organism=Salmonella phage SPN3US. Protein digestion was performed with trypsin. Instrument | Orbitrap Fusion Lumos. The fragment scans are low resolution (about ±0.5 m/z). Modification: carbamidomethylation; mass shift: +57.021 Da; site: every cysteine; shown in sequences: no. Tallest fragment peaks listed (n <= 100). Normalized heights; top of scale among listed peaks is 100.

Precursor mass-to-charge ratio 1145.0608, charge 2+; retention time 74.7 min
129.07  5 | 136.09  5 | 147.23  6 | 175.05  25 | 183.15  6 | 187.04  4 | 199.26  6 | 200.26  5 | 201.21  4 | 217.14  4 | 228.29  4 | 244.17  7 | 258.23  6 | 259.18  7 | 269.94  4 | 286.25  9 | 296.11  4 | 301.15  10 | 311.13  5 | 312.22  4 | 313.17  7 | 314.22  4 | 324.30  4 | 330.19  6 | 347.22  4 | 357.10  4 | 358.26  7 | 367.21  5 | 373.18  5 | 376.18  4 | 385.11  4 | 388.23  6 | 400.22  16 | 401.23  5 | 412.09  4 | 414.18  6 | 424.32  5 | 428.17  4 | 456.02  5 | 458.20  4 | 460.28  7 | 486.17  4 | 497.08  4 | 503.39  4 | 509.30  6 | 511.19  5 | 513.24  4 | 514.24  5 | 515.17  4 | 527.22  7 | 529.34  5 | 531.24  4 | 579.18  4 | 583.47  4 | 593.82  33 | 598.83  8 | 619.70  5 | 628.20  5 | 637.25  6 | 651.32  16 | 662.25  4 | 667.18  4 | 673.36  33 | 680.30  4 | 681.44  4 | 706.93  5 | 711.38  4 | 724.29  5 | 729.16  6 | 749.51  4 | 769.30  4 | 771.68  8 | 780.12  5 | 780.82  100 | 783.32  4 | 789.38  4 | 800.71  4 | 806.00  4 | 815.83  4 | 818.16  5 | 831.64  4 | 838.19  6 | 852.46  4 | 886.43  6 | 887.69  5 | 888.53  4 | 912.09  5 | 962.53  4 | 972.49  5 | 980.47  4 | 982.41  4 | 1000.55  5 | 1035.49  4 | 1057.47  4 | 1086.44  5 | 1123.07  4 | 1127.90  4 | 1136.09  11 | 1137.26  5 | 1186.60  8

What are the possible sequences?
VWNITDGSDDERIDAAIAATR
Conf.: 99%

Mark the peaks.
- 175.05: y1
- 347.22: y3
- 531.24: y5
- 673.36: y7
- 1186.60: y11
- 593.82: y11²⁺
- 651.32: y12²⁺
- 780.82: y15²⁺
- 286.25: b2
- 330.19: y3-NH3
- 514.24: y5-NH3
- 711.38: b6-H2O
- 769.30: b7-NH3
- 400.22: b3 or y4-H2O
- 1136.09: precursor-H2O²⁺

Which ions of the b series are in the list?
b2.

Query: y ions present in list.
y1, y3, y5, y7, y11, y12 and y15.

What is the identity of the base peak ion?
m/z 780.82 is assigned as y15²⁺, that is, the last 15 residues (GSDDERIDAAIAATR), charge 2+.

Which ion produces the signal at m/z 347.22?
You are looking at y3 at m/z 347.22, which corresponds to the last 3 residues (ATR), charge 1+.